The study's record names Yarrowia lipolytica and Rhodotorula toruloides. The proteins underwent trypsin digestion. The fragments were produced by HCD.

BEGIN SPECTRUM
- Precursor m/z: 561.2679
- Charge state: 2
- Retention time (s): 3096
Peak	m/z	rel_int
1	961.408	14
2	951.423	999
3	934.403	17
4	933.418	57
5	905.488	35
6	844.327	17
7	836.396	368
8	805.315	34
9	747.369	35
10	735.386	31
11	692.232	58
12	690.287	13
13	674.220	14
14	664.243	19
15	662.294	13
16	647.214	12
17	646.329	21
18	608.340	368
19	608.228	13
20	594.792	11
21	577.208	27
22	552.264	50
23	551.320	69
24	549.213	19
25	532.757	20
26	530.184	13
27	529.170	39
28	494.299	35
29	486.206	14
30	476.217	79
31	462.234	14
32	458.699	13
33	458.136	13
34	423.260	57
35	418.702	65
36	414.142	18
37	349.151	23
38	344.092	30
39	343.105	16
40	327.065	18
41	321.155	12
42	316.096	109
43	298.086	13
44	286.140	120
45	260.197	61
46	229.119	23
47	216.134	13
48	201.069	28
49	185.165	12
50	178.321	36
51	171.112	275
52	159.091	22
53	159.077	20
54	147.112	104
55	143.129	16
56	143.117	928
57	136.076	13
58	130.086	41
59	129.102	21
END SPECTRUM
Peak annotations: {"y1 +K": 147.112, "y2 +I": 260.197, "y3 +Y": 423.260, "y4 +A": 494.299, "y5 +G": 551.320, "y6 +G": 608.340, "y7 +C(nem)": 836.396, "y7^2+": 418.702, "y8 +D": 951.423, "y8^2+": 476.217, "y9^2+ +L": 532.757, "b2 +GL": 171.112, "b3 +D": 286.140, "y1-H2O": 129.102, "y1-NH3": 130.086, "y8-H2O": 933.418, "y8-NH3": 934.403, "b8-H2O": 844.327, "a2": 143.117, "precursor-H2O^2+": 552.264, "internal LD": 229.119, "internal DC(nem)-CO": 316.096, "internal C(nem)GG": 343.105, "internal DC(nem)": 344.092, "internal GGAY": 349.151, "internal C(nem)GGA": 414.142, "internal DC(nem)GG": 458.136, "immonium Y": 136.076}
Candidate sequences:
1) GLDC(nem)GGAYIK (0.99)
Theoretical neutral mass: 1120.5223 Da
Explained intensity: 86%
Precursor neutral mass: 1120.521 Da